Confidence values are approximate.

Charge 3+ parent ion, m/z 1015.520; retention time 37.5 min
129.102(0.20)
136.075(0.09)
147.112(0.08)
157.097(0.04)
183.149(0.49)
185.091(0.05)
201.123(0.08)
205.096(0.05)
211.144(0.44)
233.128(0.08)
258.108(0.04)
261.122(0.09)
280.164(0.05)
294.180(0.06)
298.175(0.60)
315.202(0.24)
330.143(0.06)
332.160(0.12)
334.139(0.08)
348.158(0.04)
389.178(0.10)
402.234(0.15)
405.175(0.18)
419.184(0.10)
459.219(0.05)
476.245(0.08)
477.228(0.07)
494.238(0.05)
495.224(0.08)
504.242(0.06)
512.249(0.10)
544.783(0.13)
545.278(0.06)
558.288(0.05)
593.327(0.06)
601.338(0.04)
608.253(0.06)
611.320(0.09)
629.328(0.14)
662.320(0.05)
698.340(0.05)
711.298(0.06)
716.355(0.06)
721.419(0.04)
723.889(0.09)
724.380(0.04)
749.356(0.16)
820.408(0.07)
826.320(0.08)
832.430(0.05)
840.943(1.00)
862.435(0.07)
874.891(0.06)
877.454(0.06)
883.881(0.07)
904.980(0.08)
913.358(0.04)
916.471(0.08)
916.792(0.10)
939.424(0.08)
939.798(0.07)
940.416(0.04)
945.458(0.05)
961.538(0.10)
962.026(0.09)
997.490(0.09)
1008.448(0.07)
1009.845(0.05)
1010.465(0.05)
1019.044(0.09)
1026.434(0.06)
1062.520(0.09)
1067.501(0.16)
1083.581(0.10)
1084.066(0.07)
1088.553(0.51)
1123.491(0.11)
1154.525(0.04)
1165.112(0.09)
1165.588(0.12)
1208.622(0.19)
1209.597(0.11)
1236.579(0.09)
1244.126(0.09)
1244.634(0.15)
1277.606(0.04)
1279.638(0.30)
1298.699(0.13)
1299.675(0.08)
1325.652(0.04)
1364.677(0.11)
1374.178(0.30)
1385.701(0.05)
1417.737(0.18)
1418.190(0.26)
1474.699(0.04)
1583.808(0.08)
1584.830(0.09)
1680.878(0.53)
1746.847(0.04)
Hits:
1. PLSPYASYEDLKPPTSPIPNSTTSVSPAK, 0.99
Mods: none | Elemental formula: C137H214N32O46 | Calculated monoisotopic mass: 3043.5390 Da | Matched intensity: 63% | Residues whose order the peaks leave open: P1-L2, P14-T15, P17-I18, P19-N20, S21-V25, P27-A28
Peak annotations: 840.943 y17(2+), 298.175 b3, 1680.878 y17, 1088.553 y11, 183.149 a2, 211.144 b2, 1374.178 y26(2+), 315.202 y3, 129.102 y1-H2O, 1208.622 y23(2+), 1244.634 y24(2+) isotope, 402.234 y4, 629.328 b6, 544.783 y11(2+), 1298.699 y13, 332.160 int(PYA), 1123.491 b10, 1364.677 b12, 961.538 y19(2+), 1083.581 y21(2+), 1236.579 b11, 611.320 b6-H2O, 1165.112 y22(2+), 1019.044 y20(2+), 136.075 imm(Y), 1244.126 y24(2+), 261.122 int(PY), 147.112 y1, 1583.808 y16, 233.128 int(PY-CO), 904.980 y18(2+), 201.123 y2-NH3, 1008.448 b9, 716.355 b7, 877.454 y9, 593.327 int(PPTSPI), 711.298 int(PYASYE), 280.164 b3-H2O, 558.288 b5, 1009.845 parent-NH3(3+), 185.091 int(SP), 698.340 b7-H2O, 832.430 y17-NH3(2+), 1385.701 y14, 1746.847 b16, 1325.652 y25(2+), 157.097 int(SP-CO)

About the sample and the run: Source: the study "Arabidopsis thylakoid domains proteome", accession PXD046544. The sample was taken from Arabidopsis thaliana. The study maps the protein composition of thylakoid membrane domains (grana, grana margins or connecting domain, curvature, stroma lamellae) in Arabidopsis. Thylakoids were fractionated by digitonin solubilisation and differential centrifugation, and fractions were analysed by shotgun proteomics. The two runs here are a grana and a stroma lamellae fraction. The peptides come from proteins digested with trypsin. Peptides were fragmented with HCD and the spectra were recorded on Q Exactive.